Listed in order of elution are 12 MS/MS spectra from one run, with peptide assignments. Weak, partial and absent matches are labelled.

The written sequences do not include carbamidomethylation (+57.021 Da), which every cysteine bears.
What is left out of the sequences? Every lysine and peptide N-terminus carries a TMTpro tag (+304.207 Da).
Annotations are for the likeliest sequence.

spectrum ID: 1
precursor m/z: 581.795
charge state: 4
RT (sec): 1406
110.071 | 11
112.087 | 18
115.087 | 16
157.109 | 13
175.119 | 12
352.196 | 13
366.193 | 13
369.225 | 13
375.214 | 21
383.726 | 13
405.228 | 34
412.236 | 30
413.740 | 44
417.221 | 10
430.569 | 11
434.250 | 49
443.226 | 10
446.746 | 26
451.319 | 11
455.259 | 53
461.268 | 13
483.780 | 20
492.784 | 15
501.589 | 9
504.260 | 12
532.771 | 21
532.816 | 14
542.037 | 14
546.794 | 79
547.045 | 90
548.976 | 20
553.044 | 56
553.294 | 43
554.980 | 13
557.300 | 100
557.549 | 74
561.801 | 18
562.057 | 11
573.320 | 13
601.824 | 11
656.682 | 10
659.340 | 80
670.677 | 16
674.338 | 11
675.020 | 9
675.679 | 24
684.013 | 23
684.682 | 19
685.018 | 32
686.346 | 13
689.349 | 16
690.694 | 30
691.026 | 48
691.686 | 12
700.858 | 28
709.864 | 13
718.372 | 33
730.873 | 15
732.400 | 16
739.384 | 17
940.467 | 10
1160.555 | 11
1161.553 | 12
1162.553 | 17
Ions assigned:
175.12 y1 +R
417.22 y4 +GQG
573.32 y5 +R
413.74 y7^2 +PR
375.21 b5^2
601.82 b10^2
659.34 b11^2 +D
157.11 y1-H2O
405.23 y7-NH3^2
455.26 y8-H3PO4^2
739.38 y14-H3PO4^2
732.40 b5-NH3
700.86 b12-H3PO4^2
557.30 prec-H3PO4^4
112.09 immonium R-NH3
557.55 prec-H3PO4^4 isotope
Best match: GSGSRPGIEGDT(+79.97)PRRGQGR - 0.90
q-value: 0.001
Protein match: Isoform LCRMP-4 of Dihydropyrimidinase-related protein 3 (DPYSL3, Q14195-2)

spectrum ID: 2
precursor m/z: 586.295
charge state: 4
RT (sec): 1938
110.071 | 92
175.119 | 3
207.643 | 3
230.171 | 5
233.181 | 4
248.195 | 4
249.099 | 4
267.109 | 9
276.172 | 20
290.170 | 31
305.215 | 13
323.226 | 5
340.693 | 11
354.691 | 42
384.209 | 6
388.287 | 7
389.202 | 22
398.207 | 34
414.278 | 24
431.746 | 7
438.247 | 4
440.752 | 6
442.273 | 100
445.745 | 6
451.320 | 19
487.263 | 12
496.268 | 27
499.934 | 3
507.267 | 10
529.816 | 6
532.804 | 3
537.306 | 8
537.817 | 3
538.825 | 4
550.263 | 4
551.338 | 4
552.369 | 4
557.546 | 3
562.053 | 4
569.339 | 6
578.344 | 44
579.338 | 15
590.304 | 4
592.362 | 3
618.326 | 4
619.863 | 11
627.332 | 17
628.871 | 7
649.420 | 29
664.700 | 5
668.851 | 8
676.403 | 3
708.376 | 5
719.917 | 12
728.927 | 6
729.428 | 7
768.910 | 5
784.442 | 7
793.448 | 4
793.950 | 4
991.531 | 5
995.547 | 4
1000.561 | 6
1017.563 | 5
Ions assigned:
451.32 y1 +K
552.37 y2 +T
649.42 y3 +P
627.33 y8^2
442.27 b1 +H
579.34 b2 +H
290.17 b2^2
708.38 b3 +E
354.69 b3^2
398.21 b4^2 +S
529.82 y7-H3PO4^2
578.34 y8-H3PO4^2
618.33 y8-H2O^2
668.85 y9-H3PO4^2
768.91 y11-H3PO4^2
389.20 b4-H2O^2
445.75 b5-H2O^2
991.53 b6-H3PO4
496.27 b6-H3PO4^2
414.28 a1
551.34 a2
249.10 int. HE-H2O
267.11 int. HE
438.25 int. PPSR
110.07 immonium H
305.22 intact tag
Best match: HHESIT(+79.97)PPSRS(+79.97)PTK - 0.50; HHES(+79.97)ITPPSRS(+79.97)PTK - 0.25; HHESIT(+79.97)PPS(+79.97)RSPTK - 0.15; HHES(+79.97)ITPPS(+79.97)RSPTK - 0.05
Protein match: Structure-specific endonuclease subunit SLX4 (SLX4, Q8IY92)

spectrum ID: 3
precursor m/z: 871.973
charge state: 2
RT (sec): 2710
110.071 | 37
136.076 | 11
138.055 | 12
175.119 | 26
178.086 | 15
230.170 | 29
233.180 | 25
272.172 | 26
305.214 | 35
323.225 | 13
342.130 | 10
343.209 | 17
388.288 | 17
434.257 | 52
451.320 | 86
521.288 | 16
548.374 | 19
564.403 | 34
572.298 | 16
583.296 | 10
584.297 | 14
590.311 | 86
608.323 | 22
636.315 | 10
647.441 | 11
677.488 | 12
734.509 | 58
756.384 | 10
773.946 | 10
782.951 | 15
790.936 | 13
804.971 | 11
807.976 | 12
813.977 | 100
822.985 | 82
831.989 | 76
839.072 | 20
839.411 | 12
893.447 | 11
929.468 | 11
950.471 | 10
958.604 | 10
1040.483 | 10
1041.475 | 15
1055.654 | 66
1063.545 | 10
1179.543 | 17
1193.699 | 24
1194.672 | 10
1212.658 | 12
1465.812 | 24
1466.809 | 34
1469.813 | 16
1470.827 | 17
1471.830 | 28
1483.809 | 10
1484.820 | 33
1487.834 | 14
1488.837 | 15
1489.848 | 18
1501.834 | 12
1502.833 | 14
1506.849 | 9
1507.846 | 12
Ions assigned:
451.32 y1 +K
564.40 y2 +L
677.49 y3 +L
734.51 y4 +G
958.60 y6 +SH
1055.65 y7 +P
434.26 b1 +E
521.29 b2 +S
1179.54 b8
590.31 b3-H3PO4
822.99 prec-H3PO4^2
110.07 immonium H
305.21 intact tag
Best match: ESS(+79.97)PSHGLLK - 0.98
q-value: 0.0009
Protein match: Deubiquitinating protein VCPIP1 (VCPIP1, Q96JH7)

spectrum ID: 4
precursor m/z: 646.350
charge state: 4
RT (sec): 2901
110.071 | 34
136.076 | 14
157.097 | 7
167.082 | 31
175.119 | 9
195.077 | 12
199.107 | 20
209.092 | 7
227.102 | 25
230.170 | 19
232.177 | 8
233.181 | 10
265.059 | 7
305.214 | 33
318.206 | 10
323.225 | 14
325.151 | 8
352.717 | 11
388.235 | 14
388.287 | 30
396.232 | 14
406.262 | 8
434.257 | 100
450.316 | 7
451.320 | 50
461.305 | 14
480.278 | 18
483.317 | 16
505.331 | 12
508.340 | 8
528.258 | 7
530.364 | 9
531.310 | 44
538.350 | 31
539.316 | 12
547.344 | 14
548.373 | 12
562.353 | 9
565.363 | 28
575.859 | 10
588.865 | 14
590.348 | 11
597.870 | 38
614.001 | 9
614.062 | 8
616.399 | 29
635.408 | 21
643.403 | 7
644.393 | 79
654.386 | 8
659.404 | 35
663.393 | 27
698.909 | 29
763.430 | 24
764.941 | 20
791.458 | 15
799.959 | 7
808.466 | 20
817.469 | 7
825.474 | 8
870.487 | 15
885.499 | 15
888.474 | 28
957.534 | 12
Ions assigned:
451.32 y1 +K
538.35 y2 +S
635.41 y3 +P
318.21 y3^2
483.32 b3^2 +KID
547.34 b5^2 +AG
597.87 b6^2 +T
663.39 b7^2 +M
698.91 b8^2 +A
763.43 b9^2 +E
352.72 y4-H3PO4^2
388.24 y5-H3PO4^2
480.28 y7-H3PO4^2
588.87 b6-H2O^2
654.39 b7-H2O^2
305.21 intact tag
Best match: KIDAGTMAEPSAS(+79.97)PSK - 0.98
Protein match: Uncharacterized protein C9orf40 (C9orf40, Q8IXQ3)

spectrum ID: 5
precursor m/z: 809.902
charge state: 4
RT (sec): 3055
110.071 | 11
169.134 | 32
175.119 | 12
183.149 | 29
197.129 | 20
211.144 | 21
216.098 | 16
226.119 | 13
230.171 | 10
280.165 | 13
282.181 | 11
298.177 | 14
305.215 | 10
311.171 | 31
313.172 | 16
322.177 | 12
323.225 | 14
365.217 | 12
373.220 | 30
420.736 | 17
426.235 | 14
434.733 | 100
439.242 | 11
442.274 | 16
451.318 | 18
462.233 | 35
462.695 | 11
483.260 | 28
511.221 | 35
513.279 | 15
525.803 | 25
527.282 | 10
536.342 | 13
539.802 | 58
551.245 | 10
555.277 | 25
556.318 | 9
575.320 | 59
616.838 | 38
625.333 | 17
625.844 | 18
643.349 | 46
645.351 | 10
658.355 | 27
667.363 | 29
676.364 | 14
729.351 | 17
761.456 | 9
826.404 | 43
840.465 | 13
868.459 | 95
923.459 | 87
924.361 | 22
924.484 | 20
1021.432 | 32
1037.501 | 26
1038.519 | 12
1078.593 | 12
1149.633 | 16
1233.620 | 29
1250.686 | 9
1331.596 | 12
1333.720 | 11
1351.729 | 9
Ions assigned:
175.12 y1 +R
373.22 y3 +PT
462.70 y8^2
1021.43 y9 +P
511.22 y9^2
1331.60 y12 +PVN
442.27 b1 +H
556.32 b3 +GG
643.35 b4 +S
322.18 b4^2
868.46 b6 +PQ
434.73 b6^2
483.26 b7^2 +P
1078.59 b8 +L
539.80 b8^2
1149.63 b9 +A
575.32 b9^2
1250.69 b10 +T
625.84 b10^2
1351.73 b11 +T
676.36 b11^2
513.28 y5-H3PO4
729.35 y7-H3PO4
826.40 y8-H3PO4
923.46 y9-H3PO4
462.23 y9-H3PO4^2
1037.50 y10-H3PO4
1233.62 y12-H3PO4
625.33 b4-H2O
313.17 b4-H2O^2
616.84 b10-H2O^2
1333.72 b11-H2O
667.36 b11-H2O^2
840.47 a6
169.13 int. PV-CO
183.15 int. PL-CO
197.13 int. PV
211.14 int. PL
216.10 int. SQ
226.12 int. PQ
280.17 int. PLS-H2O
282.18 int. PLA
298.18 int. PLS
311.17 int. PVN
426.24 int. PLSQ
555.28 int. PLSQE
110.07 immonium H
305.22 intact tag
Best match: HGGSPQPLATTPLSQEPVNPPSEAS(+79.97)PTR - 0.98
Protein match: Serine/arginine repetitive matrix protein 2 (SRRM2, Q9UQ35)

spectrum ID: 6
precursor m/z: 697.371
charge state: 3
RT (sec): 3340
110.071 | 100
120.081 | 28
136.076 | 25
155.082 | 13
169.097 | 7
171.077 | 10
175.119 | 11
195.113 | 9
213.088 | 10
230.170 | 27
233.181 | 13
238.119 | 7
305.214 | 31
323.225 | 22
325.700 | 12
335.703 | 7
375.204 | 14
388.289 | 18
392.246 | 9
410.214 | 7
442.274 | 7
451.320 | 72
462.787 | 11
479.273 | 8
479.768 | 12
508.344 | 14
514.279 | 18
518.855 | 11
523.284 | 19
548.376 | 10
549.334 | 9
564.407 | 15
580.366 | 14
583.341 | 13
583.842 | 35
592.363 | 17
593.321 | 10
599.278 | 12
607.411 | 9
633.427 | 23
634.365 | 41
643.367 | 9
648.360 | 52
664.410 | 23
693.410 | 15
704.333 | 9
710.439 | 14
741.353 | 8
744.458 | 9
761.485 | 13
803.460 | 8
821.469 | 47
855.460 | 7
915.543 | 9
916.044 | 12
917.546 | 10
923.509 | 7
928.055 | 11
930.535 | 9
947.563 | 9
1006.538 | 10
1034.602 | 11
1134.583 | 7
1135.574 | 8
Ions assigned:
451.32 y1 +K
564.41 y2 +L
392.25 b1 +S
479.27 b2 +S
592.36 b3 +L
693.41 b4 +T
821.47 b5 +Q
479.77 b6^2 +H
523.28 b7^2 +S
633.43 y3-H3PO4
761.49 y4-H3PO4
947.56 y5-H3PO4
1034.60 y6-H3PO4
741.35 y9-NH3^2
803.46 b5-H2O
514.28 b7-H2O^2
110.07 immonium H
305.21 intact tag
Best match: SSLTQHSWQS(+79.97)LK - 0.98
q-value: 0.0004
Protein match: Telomeric repeat-binding factor 2-interacting protein 1 (TERF2IP, Q9NYB0)

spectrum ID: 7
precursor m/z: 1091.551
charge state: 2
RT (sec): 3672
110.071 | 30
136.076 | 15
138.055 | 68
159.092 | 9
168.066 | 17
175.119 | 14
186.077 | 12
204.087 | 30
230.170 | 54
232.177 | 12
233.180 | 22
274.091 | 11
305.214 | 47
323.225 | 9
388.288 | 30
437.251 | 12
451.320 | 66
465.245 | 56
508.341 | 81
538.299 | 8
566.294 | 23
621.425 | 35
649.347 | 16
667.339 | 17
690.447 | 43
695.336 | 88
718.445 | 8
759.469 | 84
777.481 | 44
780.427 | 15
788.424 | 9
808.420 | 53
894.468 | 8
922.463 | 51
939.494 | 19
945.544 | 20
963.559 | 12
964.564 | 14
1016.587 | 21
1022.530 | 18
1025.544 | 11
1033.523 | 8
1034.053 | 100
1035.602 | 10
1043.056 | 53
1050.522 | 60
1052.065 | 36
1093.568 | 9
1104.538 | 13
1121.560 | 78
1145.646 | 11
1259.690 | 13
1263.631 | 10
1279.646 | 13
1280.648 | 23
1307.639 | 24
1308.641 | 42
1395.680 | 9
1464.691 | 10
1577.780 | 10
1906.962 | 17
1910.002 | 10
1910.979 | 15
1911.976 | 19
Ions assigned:
451.32 y1 +K
508.34 y2 +G
621.43 y3 +L
788.42 y4 +S(+79.97)
465.25 b1 +C
566.29 b2 +T
695.34 b3 +E
808.42 b4 +L
922.46 b5 +N
1050.52 b6 +Q
1121.56 b7 +A
1307.64 b8 +W
690.45 y4-H3PO4
777.48 y5-H3PO4
963.56 y6-H3PO4
1104.54 b7-NH3
437.25 a1
538.30 a2
667.34 a3
780.43 a4
894.47 a5
1022.53 a6
1093.57 a7
1279.65 a8
159.09 immonium W
305.21 intact tag
964.56 y6-H3PO4 isotope
Best match: CTELNQAWSS(+79.97)LGK - 0.99
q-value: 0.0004
Protein match: Spectrin alpha chain, non-erythrocytic 1 (SPTAN1, Q13813)

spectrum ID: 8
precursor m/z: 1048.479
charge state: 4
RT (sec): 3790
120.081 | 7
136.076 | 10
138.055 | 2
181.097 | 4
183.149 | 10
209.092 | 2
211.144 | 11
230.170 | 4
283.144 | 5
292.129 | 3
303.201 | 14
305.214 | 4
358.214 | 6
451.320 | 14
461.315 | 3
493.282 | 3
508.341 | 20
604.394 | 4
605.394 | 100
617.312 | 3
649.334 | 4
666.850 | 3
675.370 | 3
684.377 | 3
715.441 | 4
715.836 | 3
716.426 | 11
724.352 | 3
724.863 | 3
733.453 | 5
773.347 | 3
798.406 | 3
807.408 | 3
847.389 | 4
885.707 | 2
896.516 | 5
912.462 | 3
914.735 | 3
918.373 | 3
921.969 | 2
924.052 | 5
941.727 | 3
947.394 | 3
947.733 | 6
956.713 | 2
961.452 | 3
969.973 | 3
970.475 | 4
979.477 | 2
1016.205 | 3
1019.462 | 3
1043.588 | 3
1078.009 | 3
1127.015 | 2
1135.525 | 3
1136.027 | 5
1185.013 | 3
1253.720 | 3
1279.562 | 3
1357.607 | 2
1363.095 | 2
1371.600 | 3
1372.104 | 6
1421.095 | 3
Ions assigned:
451.32 y1 +K
508.34 y2 +G
605.39 y3 +P
303.20 y3^2
733.45 y4 +Q
896.52 y5 +Y
1043.59 y6 +F
1253.72 y8 +PL
461.32 b1 +R
715.84 b9^2
773.35 b10^2 +D
715.44 y4-H2O
716.43 y4-NH3
1372.10 y22-H2O^2
617.31 b8-H3PO4^2
666.85 b9-H3PO4^2
847.39 b12-H3PO4^2
961.45 b14-H3PO4^2
183.15 int. PL-CO
211.14 int. PL
292.13 int. YQ
358.21 int. PLF
649.33 int. PLFYQ
120.08 immonium F
136.08 immonium Y
305.21 intact tag
Best match: RHGSS(+79.97)RS(+79.97)VVDMDLDDTDDGDDNAPLFYQPGK - 0.30; RHGS(+79.97)S(+79.97)RSVVDMDLDDTDDGDDNAPLFYQPGK - 0.30; RHGS(+79.97)SRS(+79.97)VVDMDLDDTDDGDDNAPLFYQPGK - 0.30
Protein match: E3 ubiquitin-protein ligase UBR5 (UBR5, O95071)

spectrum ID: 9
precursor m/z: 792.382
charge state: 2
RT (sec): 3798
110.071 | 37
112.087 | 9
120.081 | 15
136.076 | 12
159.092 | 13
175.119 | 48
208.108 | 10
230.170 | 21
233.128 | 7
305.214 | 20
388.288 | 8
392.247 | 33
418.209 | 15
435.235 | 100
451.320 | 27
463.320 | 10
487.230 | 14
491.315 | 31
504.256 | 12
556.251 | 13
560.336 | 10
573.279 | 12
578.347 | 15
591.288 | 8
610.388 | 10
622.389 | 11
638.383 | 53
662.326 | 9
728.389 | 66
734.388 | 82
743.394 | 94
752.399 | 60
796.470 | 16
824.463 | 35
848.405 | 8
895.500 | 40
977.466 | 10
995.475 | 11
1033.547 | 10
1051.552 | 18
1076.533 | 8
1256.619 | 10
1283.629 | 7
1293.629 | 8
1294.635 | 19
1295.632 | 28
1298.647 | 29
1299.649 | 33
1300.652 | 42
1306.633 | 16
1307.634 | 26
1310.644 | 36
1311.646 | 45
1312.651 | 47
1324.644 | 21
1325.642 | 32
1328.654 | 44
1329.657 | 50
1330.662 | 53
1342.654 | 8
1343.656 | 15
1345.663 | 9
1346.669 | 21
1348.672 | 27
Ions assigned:
175.12 y1 +R
435.24 y3 +PY
392.25 b1 +S
491.32 b2 +V
638.38 b3 +F
824.46 b4 +W
895.50 b5 +A
418.21 y3-NH3
504.26 y4-H3PO4
591.29 y5-H3PO4
662.33 y6-H3PO4
848.41 y7-H3PO4
995.48 y8-H3PO4
1051.55 b7-H3PO4
463.32 a2
610.39 a3
796.47 a4
743.39 prec-H3PO4^2
112.09 immonium R-NH3
120.08 immonium F
136.08 immonium Y
159.09 immonium W
305.21 intact tag
Best match: SVFWASS(+79.97)PYR - 0.98
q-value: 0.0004
Protein match: Protein transport protein Sec16A (SEC16A, O15027)

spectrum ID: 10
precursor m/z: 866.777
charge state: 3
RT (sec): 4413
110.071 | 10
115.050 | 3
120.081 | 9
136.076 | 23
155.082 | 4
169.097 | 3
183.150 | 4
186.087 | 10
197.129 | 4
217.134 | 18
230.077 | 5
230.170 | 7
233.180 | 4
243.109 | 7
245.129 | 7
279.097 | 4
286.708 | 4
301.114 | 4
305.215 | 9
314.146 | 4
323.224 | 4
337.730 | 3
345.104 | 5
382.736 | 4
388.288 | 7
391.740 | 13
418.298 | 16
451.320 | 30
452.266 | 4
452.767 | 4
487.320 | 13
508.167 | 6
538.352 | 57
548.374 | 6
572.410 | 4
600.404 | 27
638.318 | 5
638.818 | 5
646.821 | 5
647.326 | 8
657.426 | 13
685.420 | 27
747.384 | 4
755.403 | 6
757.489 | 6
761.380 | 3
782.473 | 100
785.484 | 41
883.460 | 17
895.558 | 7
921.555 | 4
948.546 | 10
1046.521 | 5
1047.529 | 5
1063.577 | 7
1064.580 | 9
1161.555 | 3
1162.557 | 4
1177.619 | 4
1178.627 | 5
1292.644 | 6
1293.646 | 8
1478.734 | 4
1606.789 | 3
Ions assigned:
451.32 y1 +K
538.35 y2 +S
685.42 y3 +F
782.47 y4 +P
391.74 y4^2
895.56 y5 +L
418.30 b1 +L
755.40 b4 +S(+79.97)LG
883.46 b5 +Q
1046.52 b6 +Y
1161.56 b7 +D
382.74 y4-H2O^2
487.32 b2-H3PO4
600.40 b3-H3PO4
657.43 b4-H3PO4
785.48 b5-H3PO4
948.55 b6-H3PO4
1063.58 b7-H3PO4
1177.62 b8-H3PO4
1292.64 b9-H3PO4
115.05 int. GG
186.09 int. GQ
217.13 int. PF-CO
230.08 int. DN
243.11 int. GGQ
245.13 int. PF
279.10 int. YD
301.11 int. NDA
314.15 int. AGGQ
345.10 int. DND
508.17 int. YDND
120.08 immonium F
136.08 immonium Y
305.22 intact tag
1047.53 b6 isotope
1064.58 b7-H3PO4 isotope
1162.56 b7 isotope
1178.63 b8-H3PO4 isotope
1293.65 b9-H3PO4 isotope
Best match: LS(+79.97)LGQYDNDAGGQLPFSK - 0.99
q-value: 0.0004
Protein match: Tensin-3 (TNS3, Q68CZ2)

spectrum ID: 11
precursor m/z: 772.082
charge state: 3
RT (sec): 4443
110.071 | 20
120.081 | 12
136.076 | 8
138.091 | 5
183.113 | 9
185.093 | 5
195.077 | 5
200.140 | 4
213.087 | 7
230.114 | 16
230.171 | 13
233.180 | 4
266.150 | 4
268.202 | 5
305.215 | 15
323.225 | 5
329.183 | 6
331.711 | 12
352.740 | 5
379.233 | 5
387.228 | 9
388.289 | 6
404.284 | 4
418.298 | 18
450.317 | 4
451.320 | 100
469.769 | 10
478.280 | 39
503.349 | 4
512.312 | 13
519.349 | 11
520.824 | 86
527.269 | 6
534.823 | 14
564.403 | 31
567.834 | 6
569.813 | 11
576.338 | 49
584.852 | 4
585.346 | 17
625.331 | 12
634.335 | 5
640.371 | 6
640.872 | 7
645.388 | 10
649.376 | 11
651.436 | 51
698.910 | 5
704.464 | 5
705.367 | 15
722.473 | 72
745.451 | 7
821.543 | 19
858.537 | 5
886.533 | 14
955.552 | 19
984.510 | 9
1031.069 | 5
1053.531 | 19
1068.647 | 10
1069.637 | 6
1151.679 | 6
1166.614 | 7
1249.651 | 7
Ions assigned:
451.32 y1 +K
564.40 y2 +I
651.44 y3 +S
722.47 y4 +A
821.54 y5 +V
418.30 b1 +L
519.35 b2 +T
984.51 b6
704.46 y4-H2O
645.39 b4-H3PO4
886.53 b6-H3PO4
1053.53 b7-H3PO4
1166.61 b8-H3PO4
329.18 int. TQV
305.22 intact tag
Best match: LTGS(+79.97)QLS(+79.97)ITQVASIK - 0.98
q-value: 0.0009
Protein match: Ras GTPase-activating protein nGAP (RASAL2, Q9UJF2)

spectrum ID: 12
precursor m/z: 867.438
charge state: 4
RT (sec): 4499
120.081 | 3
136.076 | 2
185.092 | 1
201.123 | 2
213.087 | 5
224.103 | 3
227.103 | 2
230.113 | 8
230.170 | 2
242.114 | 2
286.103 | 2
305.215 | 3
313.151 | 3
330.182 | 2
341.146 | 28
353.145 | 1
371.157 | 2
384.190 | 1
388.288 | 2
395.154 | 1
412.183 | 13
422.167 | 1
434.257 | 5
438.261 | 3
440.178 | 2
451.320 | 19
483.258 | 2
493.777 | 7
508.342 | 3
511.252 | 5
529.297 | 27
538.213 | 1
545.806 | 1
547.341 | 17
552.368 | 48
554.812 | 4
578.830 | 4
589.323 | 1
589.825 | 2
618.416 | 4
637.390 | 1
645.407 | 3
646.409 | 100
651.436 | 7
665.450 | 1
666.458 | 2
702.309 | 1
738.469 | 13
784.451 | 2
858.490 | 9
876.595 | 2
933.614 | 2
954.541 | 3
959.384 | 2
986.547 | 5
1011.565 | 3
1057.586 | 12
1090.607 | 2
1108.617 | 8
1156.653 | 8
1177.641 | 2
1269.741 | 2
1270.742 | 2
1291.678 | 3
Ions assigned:
451.32 y1 +K
552.37 y2 +T
651.44 y3 +V
738.47 y4 +S
954.54 y6 +SE
1011.57 y7 +G
1108.62 y8 +P
554.81 y8^2
434.26 b1 +E
547.34 b2 +L
646.41 b3 +V
858.49 b5 +PD
986.55 b6 +Q
1057.59 b7 +A
1156.65 b8 +V
1269.74 b9 +I
1090.61 y8-H2O
545.81 y8-H2O^2
1177.64 y9-H3PO4
589.32 y9-H3PO4^2
1291.68 y10-H3PO4
618.42 a3
185.09 int. PD-CO
201.12 int. IS
213.09 int. PD
224.10 int. PGS-H2O
242.11 int. PGS
341.15 int. PDQ
371.16 int. PGSE
412.18 int. PDQA
511.25 int. PDQAV
120.08 immonium F
305.22 intact tag
589.83 y9-H3PO4^2 isotope
1270.74 b9 isotope
Best match: ELVPDQAVISDSTFSLANS(+79.97)PGSESVTK - 0.85; other - 0.15
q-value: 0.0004
Protein match: A-kinase anchor protein 13 (AKAP13, Q12802)

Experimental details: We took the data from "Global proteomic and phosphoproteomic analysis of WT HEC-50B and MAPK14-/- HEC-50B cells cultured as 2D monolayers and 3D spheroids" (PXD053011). Sample origin: Homo sapiens. Recorded for this sample: strain: HEC-50B; material: cells; time: 12 days culture; extract: phosphopeptides (Fe-NTA enrichment); mixed conditions: wild type and MAPK14 knockout, 2D monolayer and 3D spheroid; fraction: 2. For digestion, trypsin was used. The mass spectrometer used was Orbitrap Exploris 480, with HCD as the fragmentation method.